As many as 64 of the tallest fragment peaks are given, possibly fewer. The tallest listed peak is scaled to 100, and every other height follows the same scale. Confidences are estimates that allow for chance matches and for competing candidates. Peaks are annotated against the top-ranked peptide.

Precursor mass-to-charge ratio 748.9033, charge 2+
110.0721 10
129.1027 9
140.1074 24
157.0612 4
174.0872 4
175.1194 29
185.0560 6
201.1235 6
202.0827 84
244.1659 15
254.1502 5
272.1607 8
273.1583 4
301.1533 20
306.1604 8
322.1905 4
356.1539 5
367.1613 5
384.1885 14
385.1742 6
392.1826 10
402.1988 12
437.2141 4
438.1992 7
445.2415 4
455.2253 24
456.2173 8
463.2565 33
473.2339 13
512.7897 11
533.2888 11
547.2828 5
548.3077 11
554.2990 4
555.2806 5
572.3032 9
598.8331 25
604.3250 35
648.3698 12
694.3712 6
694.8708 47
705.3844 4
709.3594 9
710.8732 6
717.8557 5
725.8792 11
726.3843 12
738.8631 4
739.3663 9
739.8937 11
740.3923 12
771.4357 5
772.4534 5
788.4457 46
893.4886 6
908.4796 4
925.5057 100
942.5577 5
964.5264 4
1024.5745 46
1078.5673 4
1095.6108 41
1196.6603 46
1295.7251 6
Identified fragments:
- 175.1194: y1
- 306.1604: y2
- 533.2888: y4
- 604.3250: y5
- 788.4457: y6
- 925.5057: y7
- 463.2565: y7^2+
- 1024.5745: y8
- 512.7897: y8^2+
- 1095.6108: y9
- 548.3077: y9^2+
- 1196.6603: y10
- 598.8331: y10^2+
- 1295.7251: y11
- 648.3698: y11^2+
- 705.3844: y12^2+
- 202.0827: b2
- 301.1533: b3
- 402.1988: b4
- 473.2339: b5
- 572.3032: b6
- 709.3594: b7
- 893.4886: b8
- 964.5264: b9
- 1078.5673: b10
- 908.4796: y7-NH3
- 185.0560: b2-NH3
- 384.1885: b4-H2O
- 385.1742: b4-NH3
- 455.2253: b5-H2O
- 554.2990: b6-H2O
- 555.2806: b6-NH3
- 174.0872: a2
- 273.1583: a3
- 445.2415: a5
- 739.8937: precursor-H2O^2+
- 740.3923: precursor-NH3^2+
- 201.1235: int VT
- 254.1502: int VTA-H2O
- 272.1607: int VTA
- 322.1905: int HK(prop)
- 110.0721: immonium H
Proposed sequence: SNVTAVHK(prop)ANIMR - 90%
Modified residues: propionylation on K8
Bond coverage: 12 of 12
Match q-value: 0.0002
Source protein: Isocitrate dehydrogenase [NAD] subunit alpha, mitochondrial (IDH3A, P50213)
Order taken from the database: none

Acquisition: Species: Homo sapiens. Sample details: strain: U2OS; material: cells (histone gel bands from total extract). Proteolytic enzyme: trypsin. How were the spectra acquired? On Q Exactive HF, using HCD.